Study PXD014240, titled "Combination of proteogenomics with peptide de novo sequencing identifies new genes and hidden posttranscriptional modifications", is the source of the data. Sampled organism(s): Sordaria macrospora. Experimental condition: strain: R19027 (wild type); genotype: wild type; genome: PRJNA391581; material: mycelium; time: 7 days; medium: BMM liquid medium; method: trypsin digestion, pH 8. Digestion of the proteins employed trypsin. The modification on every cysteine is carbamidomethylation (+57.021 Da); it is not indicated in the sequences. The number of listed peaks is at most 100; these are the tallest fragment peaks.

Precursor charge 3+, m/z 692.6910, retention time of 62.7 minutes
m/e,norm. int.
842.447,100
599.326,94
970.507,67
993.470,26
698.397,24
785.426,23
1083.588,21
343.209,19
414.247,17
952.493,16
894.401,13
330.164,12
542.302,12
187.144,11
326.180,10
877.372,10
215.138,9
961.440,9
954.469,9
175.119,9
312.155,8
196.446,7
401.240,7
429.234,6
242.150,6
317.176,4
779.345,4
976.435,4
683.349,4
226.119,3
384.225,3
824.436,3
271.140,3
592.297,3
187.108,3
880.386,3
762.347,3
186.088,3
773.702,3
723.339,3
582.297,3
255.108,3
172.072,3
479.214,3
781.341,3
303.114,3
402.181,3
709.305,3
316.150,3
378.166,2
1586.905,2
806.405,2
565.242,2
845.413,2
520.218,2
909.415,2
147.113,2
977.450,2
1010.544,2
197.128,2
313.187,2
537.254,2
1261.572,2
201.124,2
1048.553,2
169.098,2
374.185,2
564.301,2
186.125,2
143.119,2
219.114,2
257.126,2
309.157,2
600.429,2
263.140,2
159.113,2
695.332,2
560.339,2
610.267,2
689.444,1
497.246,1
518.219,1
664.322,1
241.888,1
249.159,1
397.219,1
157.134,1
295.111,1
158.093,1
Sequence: ITDVYMGNVLQGSVGQAPAR
Confidence in the match: 0.99
Chemical formula: C89H146N26O29S
Mass error: +2.0 ppm
Intensity explained: 84%
Cleavages seen: 16 of 19
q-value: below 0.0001
Protein match: acetyl-CoA C-acetyltransferase (SMACR_04779, A0A8S9A127)
Protein positions: 82-101
Organism: Sordaria macrospora
Observed mass: 2075.051 Da
Stretches of unproven order: I1-T2, G7-N8, P18-A19
Labelled peaks:
842.45: y9
599.33: y6
970.51: y10
993.47: b9
698.40: y7
785.43: y8
1083.59: y11
343.21: y3
414.25: y4
952.49: y10-H2O
894.40: b8
330.16: b3
542.30: y5
187.14: a2
326.18: y3-NH3
877.37: b8-NH3
215.14: b2
175.12: y1
312.16: b3-H2O
401.24: a4
429.23: b4
242.15: LQ internal
976.44: b9-NH3
384.23: GNVL internal
824.44: y9-H2O
271.14: GNV internal
592.30: b5
187.11: SV internal
762.35: b7-H2O
186.09: QG internal
723.34: b6
582.30: y6-NH3
172.07: GN internal
479.21: TDVY internal
303.11: MGN internal
402.18: MGNV internal
316.15: TDV internal
378.17: DVY internal
197.13: b2-H2O
169.10: AP internal
564.30: a5
257.13: GQA internal
263.14: y5-NH3^2
159.11: SV-CO internal
397.22: y4-NH3
295.11: YM internal
158.09: y1-NH3